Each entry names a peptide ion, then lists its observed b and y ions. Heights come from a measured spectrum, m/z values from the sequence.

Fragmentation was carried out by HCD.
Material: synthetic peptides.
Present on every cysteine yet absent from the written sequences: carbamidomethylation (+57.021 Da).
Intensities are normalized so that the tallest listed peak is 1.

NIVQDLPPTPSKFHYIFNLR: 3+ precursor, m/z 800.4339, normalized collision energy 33
• 175.12[0.08] "y1+"
• 228.13[0.37] "b2+"
• 288.20[0.04] "y2+"
• 327.20[0.13] "b3+"
• 549.31[0.03] "y4+"
• 570.29[0.05] "b5+"
• 662.40[0.04] "y5+"
• 711.39[0.14] "y11++"
• 761.91[0.05] "y12++"
• 810.44[0.10] "y13++"
• 825.46[0.05] "y6+"
• 858.96[1.00] "y14++"
• 915.51[0.08] "y15++"
• 962.52[0.06] "y7+"
• 973.02[0.04] "y16++"
• 1037.05[0.04] "y17++"
• 1086.58[0.04] "y18++"
• 1109.59[0.05] "y8+"
• 1237.68[0.01] "y9+"
• 1421.77[0.10] "y11+"
• 1619.87[0.03] "y13+"

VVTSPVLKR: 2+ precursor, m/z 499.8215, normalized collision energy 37
• 175.12[0.18] "y1+"
• 199.14[0.29] "b2+"
• 300.19[0.04] "b3+"
• 303.21[0.03] "y2+"
• 306.71[0.25] "y5++"
• 350.23[0.07] "y6++"
• 400.75[0.03] "y7++"
• 416.30[0.08] "y3+"
• 450.29[0.02] "y8++"
• 515.37[0.07] "y4+"
• 612.42[0.48] "y5+"
• 699.45[0.26] "y6+"
• 800.50[1.00] "y7+"
• 899.57[0.08] "y8+"

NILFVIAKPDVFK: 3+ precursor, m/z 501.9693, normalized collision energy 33
• 147.11[0.30] "y1+"
• 228.13[0.50] "b2+"
• 294.18[0.27] "y2+"
• 303.17[0.14] "y5++"
• 341.22[0.10] "b3+"
• 367.22[0.07] "y6++"
• 393.25[0.22] "y3+"
• 402.73[0.12] "y7++"
• 459.28[0.54] "y8++"
• 508.28[0.04] "y4+"
• 508.81[0.64] "y9++"
• 582.34[0.64] "y10++"
• 605.33[1.00] "y5+"
• 638.89[0.57] "y11++"
• 695.43[0.03] "y12++"
• 733.42[0.30] "y6+"
• 804.46[0.73] "y7+"
• 917.55[0.59] "y8+"
• 1016.61[0.26] "y9+"
• 1163.68[0.03] "y10+"

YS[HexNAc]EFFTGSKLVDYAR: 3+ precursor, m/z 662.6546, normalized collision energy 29
• 175.12[0.18] "y1+"
• 409.22[0.92] "y3+"
• 524.25[0.24] "y4+"
• 555.30[0.28] "y10++"
• 623.31[0.24] "y5+"
• 628.84[0.54] "y11++"
• 702.37[1.00] "y12++"
• 736.40[0.33] "y6+"
• 766.89[0.72] "y13++"
• 864.49[0.28] "y7+"
• 951.53[0.21] "y8+"
• 1008.55[0.71] "y9+"
• 1109.59[0.89] "y10+"
• 1256.66[0.52] "y11+"
• 1403.73[0.18] "y12+"